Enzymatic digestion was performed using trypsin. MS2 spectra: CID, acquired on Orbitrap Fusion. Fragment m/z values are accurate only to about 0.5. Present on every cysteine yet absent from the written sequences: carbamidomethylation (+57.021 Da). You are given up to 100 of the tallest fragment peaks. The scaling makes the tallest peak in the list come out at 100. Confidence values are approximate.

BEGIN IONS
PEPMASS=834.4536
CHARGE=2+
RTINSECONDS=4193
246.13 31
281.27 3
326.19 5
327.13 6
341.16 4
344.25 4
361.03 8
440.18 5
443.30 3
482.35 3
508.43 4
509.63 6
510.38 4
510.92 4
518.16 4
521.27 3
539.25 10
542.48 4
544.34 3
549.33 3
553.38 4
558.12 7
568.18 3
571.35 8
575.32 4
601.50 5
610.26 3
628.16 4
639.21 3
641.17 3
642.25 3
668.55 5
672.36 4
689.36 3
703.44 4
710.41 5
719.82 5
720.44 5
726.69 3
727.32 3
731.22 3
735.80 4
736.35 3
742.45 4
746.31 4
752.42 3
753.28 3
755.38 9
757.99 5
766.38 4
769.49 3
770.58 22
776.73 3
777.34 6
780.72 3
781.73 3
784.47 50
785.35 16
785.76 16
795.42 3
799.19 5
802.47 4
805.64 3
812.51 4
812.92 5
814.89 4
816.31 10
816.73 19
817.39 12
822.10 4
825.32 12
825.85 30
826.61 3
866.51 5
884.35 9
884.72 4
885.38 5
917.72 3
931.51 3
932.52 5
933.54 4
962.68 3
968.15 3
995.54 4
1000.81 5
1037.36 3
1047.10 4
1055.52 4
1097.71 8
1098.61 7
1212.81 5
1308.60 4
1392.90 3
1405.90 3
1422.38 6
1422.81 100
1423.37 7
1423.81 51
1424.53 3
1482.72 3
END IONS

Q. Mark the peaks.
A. 246.13 [y2+] | 361.03 [y3+] | 571.35 [y5+] | 727.32 [y6+] | 784.47 [y7+] | 327.13 [b3+] | 440.18 [b4+] | 769.49 [b7+] | 884.35 [b8+] | 1422.81 [b13+] | 710.41 [y6-NH3+] | 766.38 [y7-H2O+] | 752.42 [b7-NH3+] | 866.51 [b8-H2O+] | 825.32 [parent-H2O++] | 785.35 [y7+ isotope]

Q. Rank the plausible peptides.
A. VQVLLDTDGRPLDAR
Match confidence: 99%